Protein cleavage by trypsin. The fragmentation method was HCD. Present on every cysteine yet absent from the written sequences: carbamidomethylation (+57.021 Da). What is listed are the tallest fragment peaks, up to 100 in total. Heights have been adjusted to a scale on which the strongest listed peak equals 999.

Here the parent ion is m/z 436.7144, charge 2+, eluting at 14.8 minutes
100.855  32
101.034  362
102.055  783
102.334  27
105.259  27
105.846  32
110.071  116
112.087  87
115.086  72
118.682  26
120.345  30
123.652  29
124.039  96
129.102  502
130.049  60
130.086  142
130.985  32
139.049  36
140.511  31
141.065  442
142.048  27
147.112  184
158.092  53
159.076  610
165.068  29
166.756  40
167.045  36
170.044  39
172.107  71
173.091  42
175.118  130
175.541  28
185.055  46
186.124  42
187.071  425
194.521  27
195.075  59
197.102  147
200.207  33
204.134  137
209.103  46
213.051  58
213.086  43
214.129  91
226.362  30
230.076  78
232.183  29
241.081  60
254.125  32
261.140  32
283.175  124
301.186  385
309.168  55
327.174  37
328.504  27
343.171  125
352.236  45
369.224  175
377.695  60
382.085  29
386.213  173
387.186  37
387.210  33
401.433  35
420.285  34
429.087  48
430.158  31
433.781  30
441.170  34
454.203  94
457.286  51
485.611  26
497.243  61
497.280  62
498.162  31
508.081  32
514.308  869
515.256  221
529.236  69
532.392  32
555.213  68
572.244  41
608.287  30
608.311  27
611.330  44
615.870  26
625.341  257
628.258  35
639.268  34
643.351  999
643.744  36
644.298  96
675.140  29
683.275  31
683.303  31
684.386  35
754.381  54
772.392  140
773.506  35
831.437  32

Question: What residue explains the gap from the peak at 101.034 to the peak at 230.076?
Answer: Spacing 129.042 -> glutamate (E), residue mass 129.043.

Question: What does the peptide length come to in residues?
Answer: Its length is 8 residues.

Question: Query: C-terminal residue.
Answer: That is lysine (K).

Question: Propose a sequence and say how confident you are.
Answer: (carb)-GEEGRPGK (confidence 0.99)

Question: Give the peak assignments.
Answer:
b1: 101.034
immonium E: 102.055
immonium R-NH3: 112.087
y1-H2O: 129.102
y1-NH3: 130.086
y1: 147.112
y2-H2O: 186.124
y2: 204.134
b2: 230.076
y3-H2O: 283.175
y3: 301.186
internal EGR: 343.171
y7-H2O++: 377.695
y4: 457.286
y5-NH3: 497.280
y5: 514.308
b5-NH3: 555.213
b5: 572.244
y6-H2O: 625.341
y6: 643.351
y7-H2O: 754.381
y7: 772.392

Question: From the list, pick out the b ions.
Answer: b1, b2 and b5.

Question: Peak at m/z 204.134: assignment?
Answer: mz=204.134; ion=y2; description=the last 2 residues (GK), charge 1+